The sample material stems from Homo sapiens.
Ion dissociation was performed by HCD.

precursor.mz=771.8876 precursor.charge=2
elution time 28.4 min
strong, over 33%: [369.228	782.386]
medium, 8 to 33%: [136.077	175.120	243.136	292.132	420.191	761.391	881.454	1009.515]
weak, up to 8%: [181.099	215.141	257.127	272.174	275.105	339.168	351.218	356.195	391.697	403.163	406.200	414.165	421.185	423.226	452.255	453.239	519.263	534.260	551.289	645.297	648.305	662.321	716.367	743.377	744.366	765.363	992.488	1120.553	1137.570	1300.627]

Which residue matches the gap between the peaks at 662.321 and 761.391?
Here the gap is 99.070, a match for valine (V) with its residue mass of 99.068.

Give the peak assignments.
782.386 [y7], 369.228 [y3], 243.136 [b2], 881.454 [y8], 1009.515 [y9], 292.132 [int(YQ)], 136.077 [imm. Y], 420.191 [int(YQQ)], 761.391 [b6], 175.120 [y1], 662.321 [b5], 215.141 [a2], 257.127 [int(QQ)], 519.263 [int(YQQV)], 1137.570 [y10], 534.260 [b4], 406.200 [b3], 351.218 [y3-H2O], 744.366 [b6-NH3], 1300.627 [y11], 414.165 [int(PNSD)], 992.488 [y9-NH3], 765.363 [y7-NH3], 391.697 [y7++], 272.174 [y2], 743.377 [b6-H2O], 645.297 [b5-NH3], 1120.553 [y10-NH3], 356.195 [int(QQV)]

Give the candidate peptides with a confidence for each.
LEYQQVPNSDPPR
Estimated confidence: very high
Alternative assignments: nothing close